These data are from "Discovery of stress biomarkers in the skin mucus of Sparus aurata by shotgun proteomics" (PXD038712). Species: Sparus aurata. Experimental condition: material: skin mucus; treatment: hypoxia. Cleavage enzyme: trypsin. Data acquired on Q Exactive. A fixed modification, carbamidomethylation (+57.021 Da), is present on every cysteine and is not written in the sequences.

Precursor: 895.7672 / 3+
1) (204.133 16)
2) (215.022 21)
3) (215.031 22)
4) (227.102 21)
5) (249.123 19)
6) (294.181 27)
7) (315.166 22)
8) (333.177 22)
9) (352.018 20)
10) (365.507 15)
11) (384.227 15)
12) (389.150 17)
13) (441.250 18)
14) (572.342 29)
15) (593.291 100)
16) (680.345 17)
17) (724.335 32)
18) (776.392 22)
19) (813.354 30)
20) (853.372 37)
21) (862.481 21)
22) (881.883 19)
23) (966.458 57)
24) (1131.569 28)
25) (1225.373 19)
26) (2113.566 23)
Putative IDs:
1) TSFPLTFIPEANCQILEMPYEGK, high, 90%
Molecular formula: C122H185N27O37S2 | Bonds covered: 6 of 22
Interpreted peaks: 204.133 is y2, 333.177 is y3, 593.291 is y5, 724.335 is y6, 853.372 is y7, 966.458 is y8, 315.166 is y3-H2O, 776.392 is b7-H2O, 227.102 is internal-PE, 249.123 is internal-TF, 572.342 is internal-PLTFI